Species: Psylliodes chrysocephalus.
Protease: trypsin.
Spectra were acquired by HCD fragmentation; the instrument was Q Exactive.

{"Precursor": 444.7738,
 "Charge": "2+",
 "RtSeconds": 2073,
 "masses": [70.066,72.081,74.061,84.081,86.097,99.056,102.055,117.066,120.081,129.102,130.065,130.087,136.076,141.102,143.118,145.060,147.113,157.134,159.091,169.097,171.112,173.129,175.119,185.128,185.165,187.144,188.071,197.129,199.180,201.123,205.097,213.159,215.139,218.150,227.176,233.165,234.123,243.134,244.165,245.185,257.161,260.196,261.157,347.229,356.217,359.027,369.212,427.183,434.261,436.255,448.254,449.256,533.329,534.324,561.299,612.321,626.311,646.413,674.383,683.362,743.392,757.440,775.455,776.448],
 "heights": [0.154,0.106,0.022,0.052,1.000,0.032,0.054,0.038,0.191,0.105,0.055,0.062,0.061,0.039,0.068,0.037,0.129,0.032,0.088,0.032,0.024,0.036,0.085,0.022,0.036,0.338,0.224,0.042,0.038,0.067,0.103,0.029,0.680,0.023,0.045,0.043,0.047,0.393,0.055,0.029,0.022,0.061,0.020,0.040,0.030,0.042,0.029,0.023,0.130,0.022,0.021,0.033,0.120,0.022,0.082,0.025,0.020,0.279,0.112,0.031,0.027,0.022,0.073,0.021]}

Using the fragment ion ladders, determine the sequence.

Taking the precursor at m/z 444.7738 with its charge of 2+, we get a neutral mass of 887.533 Da.

The y series goes from the C-terminus, and its starting value is water plus a proton (19.018):
y1 147.113: +128.095 = K
y2 260.196: +113.083 = L/I
y3 347.229: +87.033 = S
y4 434.261: +87.032 = S
y5 533.329: +99.068 = V
y6 646.413: +113.084 = L/I
y7 775.455: +129.042 = E
Interval from the last y ion to the full peptide (MH+): 113.09 = L/I

b series, reading in from the N-terminus, initial value a proton (1.007):
b2 243.134: +242.127 = a gap, perhaps E + L/I, or K + N
b3 356.217: +113.083 = L/I

Match: LELVSSLK, calculated mass 887.533 Da. Telling L from I takes more than these masses.

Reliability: high
Peak assignments:
- 72.081: imm(V)
- 84.081: imm(K-NH3)
- 86.097: imm(L/I)
- 102.055: imm(E)
- 129.102: y1-H2O
- 130.087: y1-NH3
- 147.113: y1
- 173.129: SL-CO internal
- 185.165: LV-CO internal
- 201.123: SL internal
- 213.159: LV internal
- 215.139: a2
- 243.134: b2
- 260.196: y2
- 347.229: y3
- 356.217: b3
- 434.261: y4
- 436.255: p-NH3(2+)
- 533.329: y5
- 646.413: y6
- 757.440: y7-H2O
- 775.455: y7